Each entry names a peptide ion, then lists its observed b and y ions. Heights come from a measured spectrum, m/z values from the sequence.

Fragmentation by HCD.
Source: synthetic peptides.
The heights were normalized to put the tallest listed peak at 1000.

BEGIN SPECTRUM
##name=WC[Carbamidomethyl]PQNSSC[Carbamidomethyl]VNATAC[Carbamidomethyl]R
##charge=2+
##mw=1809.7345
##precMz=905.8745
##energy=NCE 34
# m/z	intensity	annotation
175.119	269	y1
347.117	163	b2
507.234	133	y4
578.271	156	y5
692.314	290	y6
732.820	325	y13^2+
791.383	147	y7
951.414	270	y8
1038.446	299	y9
1125.478	505	y10
1239.521	580	y11
1367.579	147	y12
1464.632	1000	y13
END SPECTRUM

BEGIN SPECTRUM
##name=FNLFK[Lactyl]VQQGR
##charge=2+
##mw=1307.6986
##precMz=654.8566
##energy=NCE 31
# m/z	intensity	annotation
175.119	142	y1
232.140	126	y2
262.119	1000	b2
360.199	133	y3
375.203	328	b3
394.225	33	y6^2+
467.759	46	y7^2+
475.261	10	b7^2+
488.258	325	y4
522.271	18	b4
524.301	53	y8^2+
539.290	12	b8^2+
587.326	522	y5
722.387	41	b5
787.442	690	y6
821.456	9	b6
934.510	654	y7
1047.595	317	y8
1077.573	38	b8
1161.637	63	y9
END SPECTRUM

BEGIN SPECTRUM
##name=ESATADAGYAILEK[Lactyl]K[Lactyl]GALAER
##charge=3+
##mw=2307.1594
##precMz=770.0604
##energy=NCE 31
# m/z	intensity	annotation
175.119	640	y1
188.103	82	y3^2+
217.082	175	b2
280.164	80	y5^2+
288.119	294	b3
304.162	468	y2
375.199	102	y3
460.204	34	b5
488.283	134	y4
559.320	107	y5
573.312	190	y9^2+
616.341	1000	y6
686.396	204	y11^2+
816.457	553	y7
866.353	345	b9
875.431	46	b16^2+
937.390	293	b10
1016.573	25	y8
1046.550	35	y19^2+
1050.474	112	b11
1067.531	125	b20^2+
1145.616	317	y9
1258.700	131	y10
1292.600	46	b13
1371.784	134	y11
END SPECTRUM

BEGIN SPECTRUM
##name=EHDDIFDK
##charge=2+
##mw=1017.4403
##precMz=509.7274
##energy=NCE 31
# m/z	intensity	annotation
147.113	1000	y1
262.140	780	y2
267.109	505	b2
319.163	9	y5^2+
376.677	10	y6^2+
382.136	71	b3
409.208	485	y3
445.206	772	y7^2+
497.163	197	b4
522.292	144	y4
610.247	150	b5
637.319	282	y5
752.346	569	y6
757.315	61	b6
872.342	42	b7
889.405	10	y7
END SPECTRUM

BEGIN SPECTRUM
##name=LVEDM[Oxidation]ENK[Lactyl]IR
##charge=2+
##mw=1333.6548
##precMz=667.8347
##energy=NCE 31
# m/z	intensity	annotation
175.119	1000	y1
213.160	719	b2
288.203	293	y2
342.202	59	b3
366.206	13	y5^2+
439.724	23	y6^2+
457.229	42	b4
488.319	145	y3
497.237	21	y7^2+
602.362	285	y4
611.293	19	y9^2+
731.405	167	y5
847.350	5	b7
878.440	172	y6
993.467	317	y7
1047.466	55	b8
1122.510	793	y8
1221.578	71	y9
END SPECTRUM

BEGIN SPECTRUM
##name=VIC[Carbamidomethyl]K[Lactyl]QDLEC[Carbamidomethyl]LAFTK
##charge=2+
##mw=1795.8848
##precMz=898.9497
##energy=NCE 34
# m/z	intensity	annotation
147.113	1000	y1
213.160	586	b2
248.160	450	y2
395.229	264	y3
466.266	547	y4
END SPECTRUM